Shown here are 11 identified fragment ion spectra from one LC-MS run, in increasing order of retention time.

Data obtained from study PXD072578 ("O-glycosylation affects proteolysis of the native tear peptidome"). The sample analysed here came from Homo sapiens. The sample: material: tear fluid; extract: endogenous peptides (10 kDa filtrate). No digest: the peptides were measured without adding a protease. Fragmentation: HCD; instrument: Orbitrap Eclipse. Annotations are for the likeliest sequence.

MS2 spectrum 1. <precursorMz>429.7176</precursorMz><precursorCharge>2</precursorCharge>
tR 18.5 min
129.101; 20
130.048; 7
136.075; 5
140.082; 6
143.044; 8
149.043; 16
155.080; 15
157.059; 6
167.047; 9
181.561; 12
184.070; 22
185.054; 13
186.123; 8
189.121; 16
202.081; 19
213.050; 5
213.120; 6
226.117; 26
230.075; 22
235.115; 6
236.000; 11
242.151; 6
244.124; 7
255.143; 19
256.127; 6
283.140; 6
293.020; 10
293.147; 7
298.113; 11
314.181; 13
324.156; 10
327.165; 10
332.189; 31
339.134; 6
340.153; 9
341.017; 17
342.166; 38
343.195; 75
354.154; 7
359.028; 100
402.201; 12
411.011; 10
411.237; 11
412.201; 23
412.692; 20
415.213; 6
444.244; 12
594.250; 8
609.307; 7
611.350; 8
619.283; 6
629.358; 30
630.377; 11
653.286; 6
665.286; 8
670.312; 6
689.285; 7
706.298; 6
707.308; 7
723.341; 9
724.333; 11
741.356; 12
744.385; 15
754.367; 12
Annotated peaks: y2 +AV = 189.121; y4 +PG = 343.195; y5 +T = 444.244; y7 +GK = 629.358; y8 +D = 744.385; b2 +ND = 230.075; b7 = 670.312; b8 +A = 741.356; y7-H2O = 611.350; b2-NH3 = 213.050; b7-NH3 = 653.286; b8-H2O = 723.341; b8-NH3 = 724.333; a2 = 202.081; int(PGA) = 226.117; int(TPG) = 256.127; int(TPGA) = 327.165
Best hit: NDGKTPGAV 0.99
Theoretical neutral mass: 857.4243 Da | Organism: Homo sapiens

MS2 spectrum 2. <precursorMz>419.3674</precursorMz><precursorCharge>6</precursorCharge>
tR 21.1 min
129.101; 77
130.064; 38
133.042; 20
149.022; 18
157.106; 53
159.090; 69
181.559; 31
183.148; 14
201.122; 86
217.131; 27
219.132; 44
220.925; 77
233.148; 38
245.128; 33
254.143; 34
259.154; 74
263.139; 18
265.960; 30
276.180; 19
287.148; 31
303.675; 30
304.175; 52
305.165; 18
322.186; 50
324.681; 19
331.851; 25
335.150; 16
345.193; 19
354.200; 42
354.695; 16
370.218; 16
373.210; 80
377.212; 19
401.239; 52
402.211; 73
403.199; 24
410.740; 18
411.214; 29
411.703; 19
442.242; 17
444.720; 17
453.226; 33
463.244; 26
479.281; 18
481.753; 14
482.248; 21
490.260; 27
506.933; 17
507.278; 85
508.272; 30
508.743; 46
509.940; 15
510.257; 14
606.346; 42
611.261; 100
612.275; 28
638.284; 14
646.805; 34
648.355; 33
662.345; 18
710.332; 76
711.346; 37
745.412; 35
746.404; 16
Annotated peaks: y2 +RC(cam) = 335.150; y3 +K = 463.244; y5 +GK = 648.355; y5 2+ = 324.681; y6 +P = 745.412; y6 2+ = 373.210; y7 2+ +C(cam) = 453.226; b10 2+ = 646.805; y8-NH3 2+ = 508.743; C(cam) immonium = 133.042; W immonium = 159.090
Best hit: RYKKPEC(cam)QSDWQC(cam)PGKKRC(cam) 0.90
Theoretical neutral mass: 2510.1729 Da | Organism: Homo sapiens

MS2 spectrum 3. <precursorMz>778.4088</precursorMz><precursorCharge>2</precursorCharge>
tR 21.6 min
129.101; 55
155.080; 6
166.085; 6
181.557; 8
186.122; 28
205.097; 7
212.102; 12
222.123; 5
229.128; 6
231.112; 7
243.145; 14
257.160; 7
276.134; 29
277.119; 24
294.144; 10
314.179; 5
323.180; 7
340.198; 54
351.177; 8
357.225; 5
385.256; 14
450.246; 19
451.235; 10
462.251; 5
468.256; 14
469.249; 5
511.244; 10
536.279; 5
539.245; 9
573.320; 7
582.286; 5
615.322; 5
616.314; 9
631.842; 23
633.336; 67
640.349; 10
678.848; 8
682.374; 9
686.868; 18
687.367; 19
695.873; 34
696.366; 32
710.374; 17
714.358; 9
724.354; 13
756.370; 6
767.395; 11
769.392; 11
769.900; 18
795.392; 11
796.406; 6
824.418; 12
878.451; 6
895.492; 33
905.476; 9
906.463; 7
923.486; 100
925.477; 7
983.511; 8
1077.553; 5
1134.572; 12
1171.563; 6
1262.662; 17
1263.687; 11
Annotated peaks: y1 +F = 166.085; y2 +Q = 294.144; y5 +GGK = 536.279; y6 +P = 633.336; y10 = 983.511; y12 +GM = 1171.563; y14 2+ +GK = 678.848; y15 2+ +A = 714.358; b3 +KAG = 257.160; b4 +K = 385.256; b6 +GM = 573.320; b7 +H = 710.374; b8 +G = 767.395; b9 +G = 824.418; b10 +V = 923.486; b10 2+ = 462.251; b12 +PG = 1077.553; b13 +G = 1134.572; b14 +K = 1262.662; b14 2+ = 631.842; b15 2+ +Q = 695.873; y2-H2O = 276.134; y2-NH3 = 277.119; y6-NH3 = 616.314; b10-H2O = 905.476; b10-NH3 = 906.463; b15-H2O 2+ = 686.868; b15-NH3 2+ = 687.367; a10 = 895.492; parent-H2O 2+ = 769.392; parent-NH3 2+ = 769.900; int(PG) = 155.080; int(GK) = 186.122; int(PGG) = 212.102; int(GKG) = 243.145; int(GKQ) = 314.179; int(PGGK) = 340.198; int(HGGV) = 351.177; int(PGGKQ) = 468.256
Best hit: KAGKGMHGGVPGGKQF 0.99
Theoretical neutral mass: 1554.8089 Da | Organism: Homo sapiens

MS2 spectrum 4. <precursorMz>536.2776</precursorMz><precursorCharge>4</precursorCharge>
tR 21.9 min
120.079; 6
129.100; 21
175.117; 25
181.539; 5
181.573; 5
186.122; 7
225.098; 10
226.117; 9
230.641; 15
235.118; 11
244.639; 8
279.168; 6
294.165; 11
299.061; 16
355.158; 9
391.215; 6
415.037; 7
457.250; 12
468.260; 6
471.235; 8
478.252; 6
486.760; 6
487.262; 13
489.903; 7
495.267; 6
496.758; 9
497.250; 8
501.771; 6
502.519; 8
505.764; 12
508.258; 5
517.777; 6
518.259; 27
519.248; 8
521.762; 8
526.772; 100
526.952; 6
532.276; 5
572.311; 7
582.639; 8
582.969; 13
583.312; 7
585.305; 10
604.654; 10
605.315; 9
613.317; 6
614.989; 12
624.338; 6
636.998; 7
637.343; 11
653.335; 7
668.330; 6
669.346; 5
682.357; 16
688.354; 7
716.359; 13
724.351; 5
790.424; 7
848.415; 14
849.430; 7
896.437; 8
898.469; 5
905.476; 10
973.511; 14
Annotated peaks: y4 = 457.250; y5 +Q = 585.305; y6 +P = 682.357; y9 +PPP = 973.511; y9 2+ = 487.262; b2 +GK = 186.122; b5 +PQG = 468.260; b8 +PPQ = 790.424; y13-NH3 2+ = 668.330; b5-NH3 2+ = 226.117; b11-NH3 2+ = 508.258
Best hit: GKPQGPPQQGGHPPPPQGRPQ 0.90
Theoretical neutral mass: 2141.0879 Da | Organism: Homo sapiens

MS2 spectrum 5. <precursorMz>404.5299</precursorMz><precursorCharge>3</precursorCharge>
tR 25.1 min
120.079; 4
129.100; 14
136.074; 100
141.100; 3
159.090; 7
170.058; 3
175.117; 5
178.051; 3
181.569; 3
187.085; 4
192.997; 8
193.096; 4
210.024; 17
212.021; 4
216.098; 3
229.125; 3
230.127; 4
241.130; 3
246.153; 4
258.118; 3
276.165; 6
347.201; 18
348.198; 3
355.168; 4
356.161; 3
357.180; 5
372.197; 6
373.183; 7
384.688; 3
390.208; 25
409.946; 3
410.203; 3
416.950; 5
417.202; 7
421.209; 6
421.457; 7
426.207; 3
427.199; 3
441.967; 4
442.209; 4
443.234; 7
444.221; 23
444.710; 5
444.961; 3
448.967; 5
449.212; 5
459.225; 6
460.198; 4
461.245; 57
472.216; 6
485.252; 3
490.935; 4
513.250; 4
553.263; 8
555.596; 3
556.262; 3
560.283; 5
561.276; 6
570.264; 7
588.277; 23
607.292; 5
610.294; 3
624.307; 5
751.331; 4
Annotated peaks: y2 +RA = 246.153; y3 +T = 347.201; y4 +N = 461.245; y5 +Y = 624.307; y7 2+ +SG = 384.688; y8 2+ +E = 449.212; b3 +KWE = 444.221; b5 +SG = 588.277; b6 +Y = 751.331; y2-NH3 = 229.125; y4-H2O = 443.234; y5-NH3 = 607.292; b3-H2O = 426.207; b3-NH3 = 427.199; b4-H2O = 513.250; b5-H2O = 570.264; b9-NH3 2+ = 553.263; a5 = 560.283; int(NT) = 216.098; int(NTR) = 372.197; Y immonium = 136.074; W immonium = 159.090
Best hit: KWESGYNTRA 0.99
Theoretical neutral mass: 1210.5731 Da | Organism: Homo sapiens

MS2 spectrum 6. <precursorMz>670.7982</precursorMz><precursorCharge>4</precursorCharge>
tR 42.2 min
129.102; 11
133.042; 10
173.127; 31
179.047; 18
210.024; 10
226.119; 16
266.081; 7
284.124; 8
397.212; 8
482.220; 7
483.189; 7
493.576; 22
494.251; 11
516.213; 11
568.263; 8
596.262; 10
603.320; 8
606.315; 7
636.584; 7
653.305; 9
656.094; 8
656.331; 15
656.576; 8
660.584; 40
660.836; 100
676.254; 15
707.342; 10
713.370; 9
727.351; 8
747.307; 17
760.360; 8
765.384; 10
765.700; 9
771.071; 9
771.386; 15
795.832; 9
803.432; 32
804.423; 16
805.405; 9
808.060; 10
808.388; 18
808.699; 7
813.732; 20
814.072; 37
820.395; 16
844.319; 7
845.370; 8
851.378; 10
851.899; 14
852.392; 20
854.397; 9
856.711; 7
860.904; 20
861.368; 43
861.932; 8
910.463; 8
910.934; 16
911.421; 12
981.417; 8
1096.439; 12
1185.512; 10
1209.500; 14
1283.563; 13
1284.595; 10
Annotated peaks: y1 +C(cam) = 179.047; y2 +S = 266.081; y5 +C(cam)HL = 676.254; y11 = 1185.512; b6 = 820.395; b9 +C(cam)ND = 1209.500; b15 2+ = 860.904; y7-NH3 = 844.319; y14-H2O 2+ = 727.351; y19-H2O 2+ = 1096.439; b9-H2O 2+ = 596.262; b15-H2O 2+ = 851.899; b15-NH3 2+ = 852.392; C(cam) immonium = 133.042
Best hit: INSRYWC(cam)NDGKTPGAVNAC(cam)HLSC(cam) 0.90
Theoretical neutral mass: 2679.1741 Da | Organism: Homo sapiens

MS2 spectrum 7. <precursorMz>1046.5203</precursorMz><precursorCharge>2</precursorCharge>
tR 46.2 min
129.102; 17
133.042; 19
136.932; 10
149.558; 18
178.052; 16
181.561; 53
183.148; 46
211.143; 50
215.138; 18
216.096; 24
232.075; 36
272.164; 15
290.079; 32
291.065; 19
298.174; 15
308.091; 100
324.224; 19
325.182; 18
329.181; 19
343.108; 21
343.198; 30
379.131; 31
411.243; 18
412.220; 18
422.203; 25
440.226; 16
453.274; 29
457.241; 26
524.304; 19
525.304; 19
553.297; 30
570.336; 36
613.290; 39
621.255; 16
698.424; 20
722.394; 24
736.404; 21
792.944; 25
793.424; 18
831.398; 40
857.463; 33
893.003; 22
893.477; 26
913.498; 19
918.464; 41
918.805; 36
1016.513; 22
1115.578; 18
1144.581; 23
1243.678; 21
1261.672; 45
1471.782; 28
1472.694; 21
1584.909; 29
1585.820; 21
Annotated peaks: y2 +C(cam)E = 308.091; y3 +A = 379.131; y5 +LE = 621.255; y7 +PL = 831.398; b4 = 343.198; b5 +N = 457.241; b7 +LK = 698.424; b12 = 1261.672; b14 +PL = 1471.782; b14 2+ = 736.404; b15 +L = 1584.909; b15 2+ = 792.944; b16 2+ +E = 857.463; y2-H2O = 290.079; b4-H2O = 325.182; b6-NH3 = 553.297; int(ITN) = 329.181; int(PLLE) = 453.274; C(cam) immonium = 133.042
Best hit: AGITNLKKC(cam)STSPLLEAC(cam)E 0.90
Theoretical neutral mass: 2091.0340 Da | Organism: Homo sapiens

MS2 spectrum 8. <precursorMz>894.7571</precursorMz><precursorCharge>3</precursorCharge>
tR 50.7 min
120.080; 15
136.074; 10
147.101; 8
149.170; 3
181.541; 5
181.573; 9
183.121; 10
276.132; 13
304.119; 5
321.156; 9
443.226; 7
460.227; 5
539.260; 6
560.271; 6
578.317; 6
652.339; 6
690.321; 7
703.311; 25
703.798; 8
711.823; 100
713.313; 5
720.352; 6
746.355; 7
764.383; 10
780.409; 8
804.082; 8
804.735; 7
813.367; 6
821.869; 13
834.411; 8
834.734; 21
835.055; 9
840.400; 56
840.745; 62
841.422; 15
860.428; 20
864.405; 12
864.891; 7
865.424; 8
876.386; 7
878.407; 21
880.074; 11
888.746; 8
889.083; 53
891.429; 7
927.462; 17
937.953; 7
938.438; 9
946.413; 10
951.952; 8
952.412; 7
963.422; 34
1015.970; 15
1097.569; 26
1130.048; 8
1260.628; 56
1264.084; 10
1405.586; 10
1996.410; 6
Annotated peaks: y4 = 539.260; y5 +I = 652.339; y6 +Q = 780.409; y7 +F = 927.462; y9 +GI = 1097.569; y10 +Y = 1260.628; y14 2+ = 860.428; b6 = 720.352; b9 +AGD = 963.422; b10 2+ +R = 560.271; b13 2+ +STD = 711.823; b15 2+ +YG = 821.869; b16 2+ +I = 878.407; b17 2+ +F = 951.952; b18 2+ +Q = 1015.970; y2-NH3 = 321.156; y16-NH3 2+ = 937.953; b6-NH3 = 703.311; b9-NH3 = 946.413; b13-NH3 = 1405.586; b15-NH3 2+ = 813.367; parent-H2O 3+ = 888.746; parent-NH3 3+ = 889.083; int(FQ) = 276.132; int(QINS) = 443.226; F immonium = 120.080; Y immonium = 136.074
Best hit: RATNYNAGDRSTDYGIFQINSRY 0.90
Theoretical neutral mass: 2681.2582 Da | Organism: Homo sapiens

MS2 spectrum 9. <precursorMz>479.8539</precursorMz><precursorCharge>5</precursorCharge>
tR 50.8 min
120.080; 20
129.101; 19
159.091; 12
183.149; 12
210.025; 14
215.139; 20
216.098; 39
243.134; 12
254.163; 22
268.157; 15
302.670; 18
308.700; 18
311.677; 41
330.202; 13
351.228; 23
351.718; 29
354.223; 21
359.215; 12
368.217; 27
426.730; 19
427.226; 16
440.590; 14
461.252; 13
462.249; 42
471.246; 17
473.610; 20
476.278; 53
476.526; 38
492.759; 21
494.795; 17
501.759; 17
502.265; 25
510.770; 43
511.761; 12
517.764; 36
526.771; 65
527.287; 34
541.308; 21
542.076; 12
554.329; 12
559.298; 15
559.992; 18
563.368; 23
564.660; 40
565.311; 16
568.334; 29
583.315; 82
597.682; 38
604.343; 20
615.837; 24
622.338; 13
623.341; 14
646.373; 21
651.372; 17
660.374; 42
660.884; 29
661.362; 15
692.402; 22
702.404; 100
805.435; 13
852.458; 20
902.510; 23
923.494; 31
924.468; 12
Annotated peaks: y4 = 563.368; y5 +E = 692.402; y6 +C(cam) = 852.458; y6 2+ = 426.730; y7 +A = 923.494; y7 2+ = 462.249; y8 2+ +E = 526.771; y9 2+ +L = 583.315; b2 +TN = 216.098; b9 2+ = 510.770; b10 2+ +P = 559.298; b11 2+ +L = 615.837; y8-H2O 2+ = 517.764; b9-H2O 2+ = 501.759; F immonium = 120.080
Best hit: TNLKKC(cam)STSPLLEAC(cam)EFLRK 0.90
Theoretical neutral mass: 2394.2399 Da | Organism: Homo sapiens

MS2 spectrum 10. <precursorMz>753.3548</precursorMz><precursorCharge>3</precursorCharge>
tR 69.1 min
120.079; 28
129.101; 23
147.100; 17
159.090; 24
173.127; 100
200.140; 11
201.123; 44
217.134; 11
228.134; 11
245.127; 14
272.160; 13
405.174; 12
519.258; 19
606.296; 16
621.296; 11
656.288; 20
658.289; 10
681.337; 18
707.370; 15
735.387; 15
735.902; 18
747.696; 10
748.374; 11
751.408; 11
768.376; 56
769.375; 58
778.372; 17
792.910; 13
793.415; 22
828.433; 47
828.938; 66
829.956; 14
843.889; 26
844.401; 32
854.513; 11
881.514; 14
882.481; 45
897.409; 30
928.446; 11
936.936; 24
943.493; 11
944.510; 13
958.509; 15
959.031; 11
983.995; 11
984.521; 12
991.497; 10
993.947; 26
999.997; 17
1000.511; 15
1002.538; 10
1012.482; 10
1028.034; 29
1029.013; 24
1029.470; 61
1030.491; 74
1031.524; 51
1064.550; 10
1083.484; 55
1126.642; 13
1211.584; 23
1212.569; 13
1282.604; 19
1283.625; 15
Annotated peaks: y6 = 681.337; y7 +S = 768.376; y8 +E = 897.409; y9 +W = 1083.484; y10 +K = 1211.584; y10 2+ = 606.296; y11 +A = 1282.604; y13 2+ +C(cam)L = 778.372; y14 2+ +M = 843.889; y15 2+ +W = 936.936; y16 2+ +N = 993.947; y17 2+ +A = 1029.470; b2 +SL = 201.123; b3 +A = 272.160; y13-H2O 2+ = 769.375; a2 = 173.127; int(AK) = 200.140; W immonium = 159.090
Best hit: SLANWMC(cam)LAKWESGYNTRA 0.99
Theoretical neutral mass: 2257.0408 Da | Organism: Homo sapiens

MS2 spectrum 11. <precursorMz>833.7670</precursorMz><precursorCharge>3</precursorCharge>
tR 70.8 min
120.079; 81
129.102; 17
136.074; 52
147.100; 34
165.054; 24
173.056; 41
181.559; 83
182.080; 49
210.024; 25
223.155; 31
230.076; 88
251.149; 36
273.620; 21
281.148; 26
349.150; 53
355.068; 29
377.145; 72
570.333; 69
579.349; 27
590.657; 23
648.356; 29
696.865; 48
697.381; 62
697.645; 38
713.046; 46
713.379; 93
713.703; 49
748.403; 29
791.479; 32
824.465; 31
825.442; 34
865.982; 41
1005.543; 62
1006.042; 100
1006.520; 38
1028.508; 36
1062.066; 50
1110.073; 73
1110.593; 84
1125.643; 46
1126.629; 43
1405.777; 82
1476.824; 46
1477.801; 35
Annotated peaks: y1 +Y = 182.080; y2 +V = 281.148; y12 = 1405.777; y13 +A = 1476.824; y18 2+ = 1005.543; y19 2+ +I = 1062.066; b2 +DG = 173.056; b3 +G = 230.076; b4 +F = 377.145; b21 2+ = 1110.073; a4 = 349.150; F immonium = 120.079; Y immonium = 136.074; y18 2+ 13C = 1006.042
Best hit: DGGFIYEAGLAPYKLRPVAAEVY 0.90
Theoretical neutral mass: 2498.2846 Da | Organism: Homo sapiens